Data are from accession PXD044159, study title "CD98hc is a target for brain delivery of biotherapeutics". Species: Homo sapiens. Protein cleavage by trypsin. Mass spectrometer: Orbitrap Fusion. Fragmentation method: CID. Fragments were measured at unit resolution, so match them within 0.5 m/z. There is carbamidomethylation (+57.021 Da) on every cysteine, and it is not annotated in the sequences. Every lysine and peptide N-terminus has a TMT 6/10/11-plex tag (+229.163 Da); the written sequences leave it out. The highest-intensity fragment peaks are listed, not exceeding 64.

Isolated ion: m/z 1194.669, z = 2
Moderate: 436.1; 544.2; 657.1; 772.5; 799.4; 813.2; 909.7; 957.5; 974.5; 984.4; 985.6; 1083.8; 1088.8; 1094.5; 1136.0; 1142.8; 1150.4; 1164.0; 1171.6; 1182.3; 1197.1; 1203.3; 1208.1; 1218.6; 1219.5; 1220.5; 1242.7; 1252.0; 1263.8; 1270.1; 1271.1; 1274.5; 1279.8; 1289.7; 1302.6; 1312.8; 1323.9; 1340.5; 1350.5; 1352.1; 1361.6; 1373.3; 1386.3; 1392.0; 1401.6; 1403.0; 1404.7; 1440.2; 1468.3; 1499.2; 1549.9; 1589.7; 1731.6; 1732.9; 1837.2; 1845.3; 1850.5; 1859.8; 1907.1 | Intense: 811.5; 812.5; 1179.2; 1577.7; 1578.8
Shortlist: {"AQDLPMVTSELYPPQLK": "very likely, 90%"}
Formula: C103[13C]8H180N22[15N]2O31S; Theoretical neutral mass: 2387.3176 Da; Cleavages seen: 5 of 16; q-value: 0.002; Precursor neutral mass: 2387.323 Da; Order not shown by the fragments: A1-D3, P5-V7, T8-L11, P13-K17
Annotation:
m/z 811.5: y5+
m/z 974.5: y6+
m/z 1404.7: y10+
m/z 544.2: b3+
m/z 657.1: b4+
m/z 984.4: b7+
m/z 1577.7: b12+
m/z 957.5: y6-NH3+
m/z 812.5: y5+ 13C